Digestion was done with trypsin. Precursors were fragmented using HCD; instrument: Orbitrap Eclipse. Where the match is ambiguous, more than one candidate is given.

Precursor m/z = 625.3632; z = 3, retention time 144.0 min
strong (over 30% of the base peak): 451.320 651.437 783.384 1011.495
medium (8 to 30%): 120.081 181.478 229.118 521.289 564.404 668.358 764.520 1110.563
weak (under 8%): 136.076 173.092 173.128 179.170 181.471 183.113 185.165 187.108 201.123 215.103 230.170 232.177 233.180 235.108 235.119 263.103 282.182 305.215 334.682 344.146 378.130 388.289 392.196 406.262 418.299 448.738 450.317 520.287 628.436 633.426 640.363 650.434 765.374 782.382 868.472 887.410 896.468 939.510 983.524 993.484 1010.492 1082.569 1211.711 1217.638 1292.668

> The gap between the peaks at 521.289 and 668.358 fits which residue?
The two peaks differ by 147.069; this matches phenylalanine (F), residue mass 147.068.

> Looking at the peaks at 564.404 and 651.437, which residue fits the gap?
With a residue mass of 87.032, serine (S) matches the gap of 87.033.

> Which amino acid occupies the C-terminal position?
Lysine, written K.

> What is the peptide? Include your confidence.
(+304.21)-TDFDLDVISLK(+304.21) [0.99]

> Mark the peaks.
120.081	Imm-F
173.128	int(IS-CO)
183.113	int(IS-H2O)
187.108	int(DV-CO)
201.123	int(IS)
215.103	int(DV)
229.118	int(DL)
235.108	int(DF-CO)
263.103	int(DF)
305.215	tag ion
344.146	int(DLD)
378.130	int(DFD)
406.262	b1
451.320	y1
521.289	b2
564.404	y2
633.426	y3-H2O
640.363	a3
651.437	y3
668.358	b3
764.520	y4
765.374	b4-H2O
783.384	b4
868.472	a5
896.468	b5
993.484	b6-H2O
1011.495	b6
1082.569	a7
1110.563	b7
1292.668	b9-H2O

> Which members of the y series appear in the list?
y1, y2, y3 and y4.

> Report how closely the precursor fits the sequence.
theoretical_mz=625.3637; error=-0.9 ppm.